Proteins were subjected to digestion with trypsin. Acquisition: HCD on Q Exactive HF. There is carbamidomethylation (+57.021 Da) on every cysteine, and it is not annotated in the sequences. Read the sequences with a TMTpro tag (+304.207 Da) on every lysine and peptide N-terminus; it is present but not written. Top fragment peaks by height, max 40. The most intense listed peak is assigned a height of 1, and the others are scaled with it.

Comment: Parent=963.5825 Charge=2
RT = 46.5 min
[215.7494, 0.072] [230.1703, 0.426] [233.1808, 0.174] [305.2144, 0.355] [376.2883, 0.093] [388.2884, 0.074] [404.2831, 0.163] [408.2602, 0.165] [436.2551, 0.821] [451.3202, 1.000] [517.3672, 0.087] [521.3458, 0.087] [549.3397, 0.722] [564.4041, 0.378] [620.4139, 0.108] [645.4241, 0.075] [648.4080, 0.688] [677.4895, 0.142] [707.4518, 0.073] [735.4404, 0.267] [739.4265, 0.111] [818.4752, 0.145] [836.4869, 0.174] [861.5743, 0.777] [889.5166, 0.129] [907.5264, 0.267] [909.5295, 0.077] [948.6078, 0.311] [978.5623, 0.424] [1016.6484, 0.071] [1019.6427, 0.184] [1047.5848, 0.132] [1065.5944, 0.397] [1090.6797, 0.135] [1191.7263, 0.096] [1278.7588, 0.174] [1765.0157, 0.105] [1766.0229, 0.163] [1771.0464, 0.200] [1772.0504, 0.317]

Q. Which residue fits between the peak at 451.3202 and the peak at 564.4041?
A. The step is 113.0839; leucine or isoleucine (L/I) has residue mass 113.0841 and matches it.

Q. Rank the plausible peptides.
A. MLVSTAASPSLIK
Match confidence: near certain

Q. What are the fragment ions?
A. 451.3202 [y1], 564.4041 [y2], 677.4895 [y3], 861.5743 [y5], 948.6078 [y6], 1019.6427 [y7], 1090.6797 [y8], 1191.7263 [y9], 1278.7588 [y10], 436.2551 [b1], 549.3397 [b2], 648.4080 [b3], 735.4404 [b4], 836.4869 [b5], 907.5264 [b6], 978.5623 [b7], 1065.5944 [b8], 818.4752 [b5-H2O], 889.5166 [b6-H2O], 1047.5848 [b8-H2O], 408.2602 [a1], 521.3458 [a2], 620.4139 [a3], 305.2144 [intact tag]